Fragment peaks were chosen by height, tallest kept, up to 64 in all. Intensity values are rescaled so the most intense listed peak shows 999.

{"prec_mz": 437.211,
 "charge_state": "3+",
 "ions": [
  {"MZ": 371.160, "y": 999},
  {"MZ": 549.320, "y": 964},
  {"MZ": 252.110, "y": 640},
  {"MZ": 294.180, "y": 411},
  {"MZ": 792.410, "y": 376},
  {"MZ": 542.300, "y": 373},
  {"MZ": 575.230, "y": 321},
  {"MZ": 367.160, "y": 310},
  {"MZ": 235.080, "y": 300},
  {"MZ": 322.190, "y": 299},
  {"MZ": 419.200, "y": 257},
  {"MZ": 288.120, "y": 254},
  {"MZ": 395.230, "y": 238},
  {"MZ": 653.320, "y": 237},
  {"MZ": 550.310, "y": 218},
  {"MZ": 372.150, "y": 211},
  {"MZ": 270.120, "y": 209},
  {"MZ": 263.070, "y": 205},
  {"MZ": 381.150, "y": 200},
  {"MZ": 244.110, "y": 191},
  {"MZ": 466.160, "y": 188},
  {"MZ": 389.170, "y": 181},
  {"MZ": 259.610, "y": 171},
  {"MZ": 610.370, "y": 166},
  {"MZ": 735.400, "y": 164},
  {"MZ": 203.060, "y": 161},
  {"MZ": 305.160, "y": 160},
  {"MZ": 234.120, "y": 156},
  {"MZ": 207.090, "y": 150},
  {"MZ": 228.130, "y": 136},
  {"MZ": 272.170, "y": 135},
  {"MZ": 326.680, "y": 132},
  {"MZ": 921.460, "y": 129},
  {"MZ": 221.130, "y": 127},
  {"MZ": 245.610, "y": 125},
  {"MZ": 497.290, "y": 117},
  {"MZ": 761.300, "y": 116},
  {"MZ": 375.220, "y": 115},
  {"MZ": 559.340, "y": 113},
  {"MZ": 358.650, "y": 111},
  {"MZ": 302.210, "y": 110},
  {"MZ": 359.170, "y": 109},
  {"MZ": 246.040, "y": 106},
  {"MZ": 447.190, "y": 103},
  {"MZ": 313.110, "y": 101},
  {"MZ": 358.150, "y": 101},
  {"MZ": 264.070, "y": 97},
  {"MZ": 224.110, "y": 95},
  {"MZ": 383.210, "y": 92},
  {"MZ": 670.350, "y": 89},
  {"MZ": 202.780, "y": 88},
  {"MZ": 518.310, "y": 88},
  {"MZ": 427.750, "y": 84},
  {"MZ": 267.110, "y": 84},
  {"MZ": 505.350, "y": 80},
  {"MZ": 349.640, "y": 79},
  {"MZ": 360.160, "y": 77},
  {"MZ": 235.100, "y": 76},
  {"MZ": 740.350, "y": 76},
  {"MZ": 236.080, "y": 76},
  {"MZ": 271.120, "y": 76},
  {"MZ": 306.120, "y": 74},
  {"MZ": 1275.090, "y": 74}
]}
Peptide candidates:
  HNHEGWLNFR (99%)
Modifications: none
Monoisotopic mass: 1308.6112 Da
Share of listed intensity explained: 51%
Cleavages seen: 6 of 9
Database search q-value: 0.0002
Observed mass: 1308.611 Da
Specificity: one end was not made by the enzyme
Residues whose order the peaks leave open: H1-N2, L7-N8, F9-R10
Ions assigned:
m/z 371.160: b_3-H2O
m/z 549.320: y_4
m/z 252.110: b_2
m/z 792.410: y_6
m/z 575.230: b_5
m/z 235.080: b_2-NH3
m/z 322.190: y_2
m/z 419.200: y_3-NH3
m/z 288.120: b_5++
m/z 372.150: b_6-H2O++
m/z 381.150: int. NHE
m/z 244.110: int. GW
m/z 389.170: b_3
m/z 259.610: b_4++
m/z 735.400: y_5
m/z 305.160: y_2-NH3
m/z 921.460: y_7
m/z 761.300: b_6
m/z 224.110: a_2
m/z 267.110: int. HE

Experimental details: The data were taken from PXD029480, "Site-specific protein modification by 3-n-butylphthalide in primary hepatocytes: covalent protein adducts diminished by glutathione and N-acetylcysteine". Sample species: Rattus norvegicus. Proteins were subjected to digestion with trypsin. The experiment used Q Exactive HF-X as its mass spectrometer.